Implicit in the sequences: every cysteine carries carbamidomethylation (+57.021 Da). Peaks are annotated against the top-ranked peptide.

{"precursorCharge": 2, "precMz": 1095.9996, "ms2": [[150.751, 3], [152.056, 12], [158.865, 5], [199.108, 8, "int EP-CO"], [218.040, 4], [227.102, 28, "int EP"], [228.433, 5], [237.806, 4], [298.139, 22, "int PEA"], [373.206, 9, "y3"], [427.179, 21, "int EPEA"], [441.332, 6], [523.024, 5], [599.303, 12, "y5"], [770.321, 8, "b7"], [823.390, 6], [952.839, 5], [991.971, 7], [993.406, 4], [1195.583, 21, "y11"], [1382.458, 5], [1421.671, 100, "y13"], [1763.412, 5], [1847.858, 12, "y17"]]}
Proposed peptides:
#1 DVEPEAEPEPEADIAPEPEK (0.90)
Mods: none
Formula: C94H143N21O39
Bonds covered: 5 of 19
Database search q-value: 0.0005
From protein: SAP domain-containing protein (acin-1, P91156)
Residues: 117-136
Organism: Caenorhabditis elegans
Residues whose order the peaks leave open: D1-E3, P4-E7, P8-E9, P10-A15, P16-E17, P18-K20

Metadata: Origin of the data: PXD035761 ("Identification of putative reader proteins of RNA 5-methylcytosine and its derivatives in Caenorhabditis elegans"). The sample material stems from Caenorhabditis elegans. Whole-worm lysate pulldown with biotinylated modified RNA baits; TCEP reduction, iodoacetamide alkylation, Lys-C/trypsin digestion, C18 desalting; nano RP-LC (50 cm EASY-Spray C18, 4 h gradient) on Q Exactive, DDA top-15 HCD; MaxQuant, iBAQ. The sample: material: whole worm lysate, RNA bait pulldown; time: gravid adult; medium: NGM plates with E. coli HB101. Enzymatic digestion was performed using trypsin. The experiment used Q Exactive as its mass spectrometer. Processing: isotope clusters collapsed and converted to charge 1; other peaks left as measured.